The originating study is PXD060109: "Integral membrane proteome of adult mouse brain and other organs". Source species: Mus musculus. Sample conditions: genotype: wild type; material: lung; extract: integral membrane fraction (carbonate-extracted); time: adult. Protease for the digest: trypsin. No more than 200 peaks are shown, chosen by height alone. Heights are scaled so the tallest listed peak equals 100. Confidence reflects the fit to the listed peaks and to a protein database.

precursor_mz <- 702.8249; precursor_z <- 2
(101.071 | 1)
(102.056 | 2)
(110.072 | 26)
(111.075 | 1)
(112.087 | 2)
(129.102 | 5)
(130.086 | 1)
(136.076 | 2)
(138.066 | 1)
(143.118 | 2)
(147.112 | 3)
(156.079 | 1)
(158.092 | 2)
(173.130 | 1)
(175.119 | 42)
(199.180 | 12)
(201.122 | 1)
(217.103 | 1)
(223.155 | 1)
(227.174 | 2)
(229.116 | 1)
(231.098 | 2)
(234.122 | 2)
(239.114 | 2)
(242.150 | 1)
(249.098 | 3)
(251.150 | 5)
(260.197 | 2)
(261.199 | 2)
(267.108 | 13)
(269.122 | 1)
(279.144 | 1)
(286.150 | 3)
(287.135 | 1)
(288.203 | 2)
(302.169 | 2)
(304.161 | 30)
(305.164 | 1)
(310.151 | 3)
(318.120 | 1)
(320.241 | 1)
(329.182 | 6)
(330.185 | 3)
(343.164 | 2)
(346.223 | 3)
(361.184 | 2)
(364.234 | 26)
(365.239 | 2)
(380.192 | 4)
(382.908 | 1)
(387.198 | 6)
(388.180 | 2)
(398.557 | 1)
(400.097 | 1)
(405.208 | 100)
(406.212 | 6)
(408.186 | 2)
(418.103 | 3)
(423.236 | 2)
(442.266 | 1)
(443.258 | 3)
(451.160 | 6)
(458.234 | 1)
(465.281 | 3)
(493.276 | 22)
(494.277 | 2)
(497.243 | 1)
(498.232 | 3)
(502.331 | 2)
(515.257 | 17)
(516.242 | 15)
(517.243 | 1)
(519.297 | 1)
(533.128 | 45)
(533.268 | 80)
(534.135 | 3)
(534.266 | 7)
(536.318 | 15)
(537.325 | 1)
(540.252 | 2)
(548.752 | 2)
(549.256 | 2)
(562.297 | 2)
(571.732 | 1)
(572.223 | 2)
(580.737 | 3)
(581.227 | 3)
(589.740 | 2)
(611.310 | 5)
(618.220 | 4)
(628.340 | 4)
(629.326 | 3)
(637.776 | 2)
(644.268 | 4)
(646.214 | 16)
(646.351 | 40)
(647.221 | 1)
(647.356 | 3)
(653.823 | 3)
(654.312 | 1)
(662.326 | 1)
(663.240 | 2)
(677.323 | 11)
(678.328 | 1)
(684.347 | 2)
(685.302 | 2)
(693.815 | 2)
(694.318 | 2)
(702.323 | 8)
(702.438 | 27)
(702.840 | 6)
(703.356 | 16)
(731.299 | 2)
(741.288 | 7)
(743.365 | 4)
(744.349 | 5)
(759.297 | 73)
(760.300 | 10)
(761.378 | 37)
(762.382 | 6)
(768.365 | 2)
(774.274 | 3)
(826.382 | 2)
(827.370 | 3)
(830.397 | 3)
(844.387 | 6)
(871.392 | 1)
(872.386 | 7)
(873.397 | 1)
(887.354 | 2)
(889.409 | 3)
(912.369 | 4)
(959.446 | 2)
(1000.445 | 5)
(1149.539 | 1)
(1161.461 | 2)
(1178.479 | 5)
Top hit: ILHEC(triox)DLQTER
Estimated probability: 90%
PTMs: trioxidation on C5
Backbone bonds with an ion: 9 of 10
Taxon: Mus musculus
Neutral mass: 1403.635 Da
Peak annotations: 101.071 = immonium Q; 102.056 = immonium E; 110.072 = immonium H; 111.075 = immonium H M+1; 112.087 = immonium R-NH3; 158.092 = y1-NH3; 175.119 = y1; 199.180 = a2; 201.122 = DL-CO internal; 223.155 = LH-CO internal; 227.174 = b2; 229.116 = DL internal; 231.098 = TE internal; 239.114 = HE-CO internal; 242.150 = LQ internal; 249.098 = HE-H2O internal; 251.150 = LH internal; 267.108 = HE internal; 286.150 = y2-H2O; 287.135 = y2-NH3; 304.161 = y2; 305.164 = y2 M+1; 346.223 = b3-H2O; 364.234 = b3; 365.239 = b3 M+1; 380.192 = LHE internal; 387.198 = y3-H2O; 388.180 = y3-NH3; 405.208 = y3; 406.212 = y3 M+1; 418.103 = HEC(triox) internal; 465.281 = a4; 493.276 = b4; 494.277 = b4 M+1; 515.257 = y4-H2O; 516.242 = y4-NH3; 517.243 = y4-NH3 M+1; 533.128 = HEC(triox)D internal; 533.268 = y4; 534.135 = HEC(triox)D internal M+1; 534.266 = y4 M+1; 580.737 = y9-H2O++; 581.227 = y9-NH3++; 589.740 = y9++; 628.340 = y5-H2O; 629.326 = y5-NH3; 644.268 = b5; 646.351 = y5; 647.356 = y5 M+1; 693.815 = precursor-H2O++; 694.318 = precursor-H2O++ M+1; 731.299 = a6; 741.288 = b6-H2O; 743.365 = y6-H2O; 744.349 = y6-NH3; 759.297 = b6; 760.300 = b6 M+1; 761.378 = y6; 762.382 = y6 M+1; 844.387 = a7; 872.386 = b7; 912.369 = y7; 1000.445 = b8; 1178.479 = y9